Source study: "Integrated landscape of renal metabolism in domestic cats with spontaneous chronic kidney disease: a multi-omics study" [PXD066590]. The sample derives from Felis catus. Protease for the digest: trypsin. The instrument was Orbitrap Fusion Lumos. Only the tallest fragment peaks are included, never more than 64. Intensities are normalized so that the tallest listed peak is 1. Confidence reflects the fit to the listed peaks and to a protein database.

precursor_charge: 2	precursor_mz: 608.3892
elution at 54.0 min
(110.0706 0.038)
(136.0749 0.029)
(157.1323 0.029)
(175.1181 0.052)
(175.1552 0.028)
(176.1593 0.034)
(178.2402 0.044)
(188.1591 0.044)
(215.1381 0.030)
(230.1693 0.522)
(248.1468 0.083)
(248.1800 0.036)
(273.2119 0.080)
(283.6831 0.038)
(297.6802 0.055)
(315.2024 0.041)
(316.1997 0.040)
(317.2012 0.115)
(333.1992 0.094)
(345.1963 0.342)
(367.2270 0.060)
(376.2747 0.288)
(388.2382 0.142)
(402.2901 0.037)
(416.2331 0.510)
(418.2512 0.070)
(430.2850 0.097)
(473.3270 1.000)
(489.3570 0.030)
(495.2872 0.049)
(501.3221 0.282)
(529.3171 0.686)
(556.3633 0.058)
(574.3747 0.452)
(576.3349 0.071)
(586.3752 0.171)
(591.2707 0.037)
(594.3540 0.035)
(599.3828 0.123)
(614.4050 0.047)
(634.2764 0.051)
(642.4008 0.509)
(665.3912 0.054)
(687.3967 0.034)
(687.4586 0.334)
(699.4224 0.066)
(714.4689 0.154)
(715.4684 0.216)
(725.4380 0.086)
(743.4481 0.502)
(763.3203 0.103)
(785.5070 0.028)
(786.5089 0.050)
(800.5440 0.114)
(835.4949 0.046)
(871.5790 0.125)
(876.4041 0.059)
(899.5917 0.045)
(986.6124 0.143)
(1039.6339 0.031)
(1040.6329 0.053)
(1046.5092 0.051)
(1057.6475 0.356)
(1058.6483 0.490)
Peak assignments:
* 215.1381 = internal-IT
* 230.1693 = cleaved tag
* 317.2012 = a1
* 345.1963 = b1
* 376.2747 = y1
* 388.2382 = a2
* 416.2331 = b2
* 473.3270 = y2
* 501.3221 = a3
* 529.3171 = b3
* 556.3633 = y3-H2O
* 574.3747 = y3
* 599.3828 = precursor-H2O++
* 614.4050 = a4
* 642.4008 = b4
* 687.4586 = y4
* 725.4380 = b5-H2O
* 743.4481 = b5
* 800.5440 = y5
* 871.5790 = y6
Leading candidate: (+229.16)-DAIITPK(+229.16)
Match confidence: 99%
Lower-ranked matches: -
Modified residues: a TMT 6/10/11-plex tag on the N-terminus and a TMT 6/10/11-plex tag on K7 | Chemical formula: C50[13C]8H100N10[15N]2O15 | Precursor mass error: -0.1 ppm | Matched intensity: 64% | Measured neutral mass: 1214.764 Da